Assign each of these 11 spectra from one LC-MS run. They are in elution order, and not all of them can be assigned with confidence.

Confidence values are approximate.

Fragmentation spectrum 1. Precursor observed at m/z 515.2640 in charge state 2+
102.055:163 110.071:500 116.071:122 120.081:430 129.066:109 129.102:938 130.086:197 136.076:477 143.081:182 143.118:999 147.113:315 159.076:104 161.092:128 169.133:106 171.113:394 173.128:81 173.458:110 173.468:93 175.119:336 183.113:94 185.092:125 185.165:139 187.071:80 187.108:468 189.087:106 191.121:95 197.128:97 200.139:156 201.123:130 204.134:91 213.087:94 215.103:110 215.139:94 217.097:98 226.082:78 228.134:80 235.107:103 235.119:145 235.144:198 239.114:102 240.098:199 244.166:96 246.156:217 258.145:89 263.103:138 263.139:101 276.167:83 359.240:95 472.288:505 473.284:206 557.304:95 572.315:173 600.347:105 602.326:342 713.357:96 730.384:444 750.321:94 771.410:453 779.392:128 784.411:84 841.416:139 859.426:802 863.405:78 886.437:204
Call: not identified

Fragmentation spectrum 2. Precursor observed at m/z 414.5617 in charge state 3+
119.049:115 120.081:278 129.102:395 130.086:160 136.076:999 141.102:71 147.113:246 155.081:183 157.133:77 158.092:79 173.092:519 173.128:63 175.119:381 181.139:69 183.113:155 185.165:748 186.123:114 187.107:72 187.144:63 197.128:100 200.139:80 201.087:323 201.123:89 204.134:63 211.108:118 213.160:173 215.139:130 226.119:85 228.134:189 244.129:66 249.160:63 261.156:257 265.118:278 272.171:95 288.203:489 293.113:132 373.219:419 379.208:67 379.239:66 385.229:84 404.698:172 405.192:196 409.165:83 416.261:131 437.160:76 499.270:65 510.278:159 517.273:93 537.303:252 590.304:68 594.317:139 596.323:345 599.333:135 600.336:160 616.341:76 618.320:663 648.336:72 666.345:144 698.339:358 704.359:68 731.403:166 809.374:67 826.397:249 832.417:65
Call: not identified

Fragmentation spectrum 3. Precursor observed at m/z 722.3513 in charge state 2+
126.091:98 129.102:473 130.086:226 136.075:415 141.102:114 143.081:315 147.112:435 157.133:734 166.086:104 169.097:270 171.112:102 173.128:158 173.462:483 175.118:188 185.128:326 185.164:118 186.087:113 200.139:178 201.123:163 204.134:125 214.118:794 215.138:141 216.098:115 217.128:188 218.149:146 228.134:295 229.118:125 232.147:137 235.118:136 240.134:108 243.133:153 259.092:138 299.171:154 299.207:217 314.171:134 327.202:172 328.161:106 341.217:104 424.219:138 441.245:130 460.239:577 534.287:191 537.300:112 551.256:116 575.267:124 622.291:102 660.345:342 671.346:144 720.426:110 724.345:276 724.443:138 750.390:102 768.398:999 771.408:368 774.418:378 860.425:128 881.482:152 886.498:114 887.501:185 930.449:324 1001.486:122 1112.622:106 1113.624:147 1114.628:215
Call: not identified

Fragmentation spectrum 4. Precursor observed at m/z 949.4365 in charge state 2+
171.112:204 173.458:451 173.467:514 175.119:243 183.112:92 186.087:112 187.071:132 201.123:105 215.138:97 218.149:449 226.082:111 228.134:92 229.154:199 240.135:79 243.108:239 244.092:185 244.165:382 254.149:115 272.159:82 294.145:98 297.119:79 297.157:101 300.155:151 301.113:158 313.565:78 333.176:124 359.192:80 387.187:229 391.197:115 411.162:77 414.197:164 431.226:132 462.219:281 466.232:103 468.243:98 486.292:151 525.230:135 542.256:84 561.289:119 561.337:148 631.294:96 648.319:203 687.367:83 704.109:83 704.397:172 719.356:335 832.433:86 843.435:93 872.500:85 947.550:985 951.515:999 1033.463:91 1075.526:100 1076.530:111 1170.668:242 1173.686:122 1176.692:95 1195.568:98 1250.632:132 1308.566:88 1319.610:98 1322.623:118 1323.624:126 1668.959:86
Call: no confident match

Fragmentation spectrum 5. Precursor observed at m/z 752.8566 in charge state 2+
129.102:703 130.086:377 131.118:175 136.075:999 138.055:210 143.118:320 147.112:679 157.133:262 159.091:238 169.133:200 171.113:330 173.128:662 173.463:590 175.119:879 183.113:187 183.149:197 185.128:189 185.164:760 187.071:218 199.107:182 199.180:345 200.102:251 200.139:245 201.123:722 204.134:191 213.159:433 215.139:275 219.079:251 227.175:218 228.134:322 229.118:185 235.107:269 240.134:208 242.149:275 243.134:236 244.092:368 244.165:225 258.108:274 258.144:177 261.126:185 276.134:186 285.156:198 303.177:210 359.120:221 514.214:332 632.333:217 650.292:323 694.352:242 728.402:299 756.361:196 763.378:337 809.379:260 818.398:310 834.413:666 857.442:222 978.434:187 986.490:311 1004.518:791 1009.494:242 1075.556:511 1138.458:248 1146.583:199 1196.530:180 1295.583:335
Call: no peptide assigned

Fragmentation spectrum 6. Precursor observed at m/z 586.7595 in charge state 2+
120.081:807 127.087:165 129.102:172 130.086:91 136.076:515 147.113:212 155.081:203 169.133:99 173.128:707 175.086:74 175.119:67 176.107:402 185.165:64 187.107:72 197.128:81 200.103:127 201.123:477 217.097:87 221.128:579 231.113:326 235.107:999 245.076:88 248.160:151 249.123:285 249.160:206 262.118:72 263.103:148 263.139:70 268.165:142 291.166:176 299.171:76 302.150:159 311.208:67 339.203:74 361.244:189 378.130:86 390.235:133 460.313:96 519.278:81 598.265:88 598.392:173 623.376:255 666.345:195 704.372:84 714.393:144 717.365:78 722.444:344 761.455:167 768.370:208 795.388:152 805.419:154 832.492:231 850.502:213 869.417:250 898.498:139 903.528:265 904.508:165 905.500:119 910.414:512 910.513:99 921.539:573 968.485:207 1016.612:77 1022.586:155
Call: no reliable match
Seems to contain ions of: FTAQVYVLTK (2+), giving y1 147.113, y2 248.160, b2 249.123, y3 361.244, y4 460.313, y5 623.376, y6 722.444, y7 850.502, y8 921.539, y9 1022.586

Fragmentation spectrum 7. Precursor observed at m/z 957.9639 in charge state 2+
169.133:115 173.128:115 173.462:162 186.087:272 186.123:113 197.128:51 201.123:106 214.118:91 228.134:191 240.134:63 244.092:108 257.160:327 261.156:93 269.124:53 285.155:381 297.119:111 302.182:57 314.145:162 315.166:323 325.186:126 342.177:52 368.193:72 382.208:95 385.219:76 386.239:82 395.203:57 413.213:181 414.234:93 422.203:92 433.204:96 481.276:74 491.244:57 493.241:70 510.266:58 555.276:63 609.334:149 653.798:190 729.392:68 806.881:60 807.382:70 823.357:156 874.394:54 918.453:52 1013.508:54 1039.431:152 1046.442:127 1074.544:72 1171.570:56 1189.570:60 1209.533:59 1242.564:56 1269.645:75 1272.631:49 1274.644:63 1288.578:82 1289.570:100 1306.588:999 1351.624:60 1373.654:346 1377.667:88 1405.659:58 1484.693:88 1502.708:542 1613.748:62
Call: no reliable match

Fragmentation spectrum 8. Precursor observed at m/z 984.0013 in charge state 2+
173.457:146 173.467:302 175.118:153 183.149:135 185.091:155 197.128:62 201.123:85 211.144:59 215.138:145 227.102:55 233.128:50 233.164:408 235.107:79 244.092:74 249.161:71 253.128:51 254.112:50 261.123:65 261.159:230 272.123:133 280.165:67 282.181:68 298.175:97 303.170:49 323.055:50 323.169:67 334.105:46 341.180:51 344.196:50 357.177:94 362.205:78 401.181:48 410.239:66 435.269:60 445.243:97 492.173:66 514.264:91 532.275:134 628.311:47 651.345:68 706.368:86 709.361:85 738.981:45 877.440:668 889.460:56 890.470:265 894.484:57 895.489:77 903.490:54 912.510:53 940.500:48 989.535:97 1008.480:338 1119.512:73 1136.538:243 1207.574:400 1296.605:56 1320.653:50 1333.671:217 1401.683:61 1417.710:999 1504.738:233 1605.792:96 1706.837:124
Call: no confident match

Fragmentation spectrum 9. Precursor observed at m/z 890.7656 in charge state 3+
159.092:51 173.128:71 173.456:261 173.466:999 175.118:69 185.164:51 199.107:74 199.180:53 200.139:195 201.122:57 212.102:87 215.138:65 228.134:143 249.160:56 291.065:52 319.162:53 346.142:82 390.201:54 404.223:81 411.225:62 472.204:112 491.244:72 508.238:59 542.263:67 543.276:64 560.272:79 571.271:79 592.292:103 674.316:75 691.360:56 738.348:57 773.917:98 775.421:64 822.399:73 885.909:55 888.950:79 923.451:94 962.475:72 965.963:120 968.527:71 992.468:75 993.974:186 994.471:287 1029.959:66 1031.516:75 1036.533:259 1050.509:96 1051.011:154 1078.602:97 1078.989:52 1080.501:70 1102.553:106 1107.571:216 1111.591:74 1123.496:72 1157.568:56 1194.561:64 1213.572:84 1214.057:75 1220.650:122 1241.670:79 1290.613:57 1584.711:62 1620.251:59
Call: no peptide assigned

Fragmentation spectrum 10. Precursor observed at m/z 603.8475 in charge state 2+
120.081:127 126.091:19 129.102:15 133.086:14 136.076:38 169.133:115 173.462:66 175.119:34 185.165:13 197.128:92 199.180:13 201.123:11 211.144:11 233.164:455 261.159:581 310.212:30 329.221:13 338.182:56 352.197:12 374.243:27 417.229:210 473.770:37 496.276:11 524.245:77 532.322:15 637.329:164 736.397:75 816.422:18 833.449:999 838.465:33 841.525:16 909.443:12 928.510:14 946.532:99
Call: FLIPVIGEYR (good, 95%)
Calculated mass: 1205.6808 Da
Peaks accounted for:
y1 175.119
y2 338.182
y4 524.245
y5 637.329
y6 736.397
y7 833.449
y7++ 417.229
y8 946.532
y8++ 473.770
b2 261.159
b3 374.243
y7-NH3 816.422
a2 233.164
PV-CO internal 169.133
PV internal 197.128
IP internal 211.144
IPV internal 310.212
PVIGE internal 496.276
immonium F 120.081
immonium Y 136.076

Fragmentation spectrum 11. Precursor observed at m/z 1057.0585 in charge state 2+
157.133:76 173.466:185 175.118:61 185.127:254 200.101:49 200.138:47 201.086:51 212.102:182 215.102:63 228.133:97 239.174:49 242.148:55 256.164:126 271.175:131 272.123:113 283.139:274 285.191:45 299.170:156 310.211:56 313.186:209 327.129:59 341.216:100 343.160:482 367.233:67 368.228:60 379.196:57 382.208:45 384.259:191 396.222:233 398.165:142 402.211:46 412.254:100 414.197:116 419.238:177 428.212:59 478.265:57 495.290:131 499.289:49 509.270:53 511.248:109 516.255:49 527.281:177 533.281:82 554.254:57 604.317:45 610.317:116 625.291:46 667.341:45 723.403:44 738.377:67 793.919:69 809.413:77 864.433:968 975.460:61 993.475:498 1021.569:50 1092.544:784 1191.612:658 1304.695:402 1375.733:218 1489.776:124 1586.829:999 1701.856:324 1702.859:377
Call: no confident match

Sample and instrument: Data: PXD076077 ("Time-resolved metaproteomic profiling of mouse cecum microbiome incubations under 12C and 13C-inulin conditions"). The proteins underwent trypsin digestion. Precursors were fragmented using HCD; instrument: Orbitrap Fusion.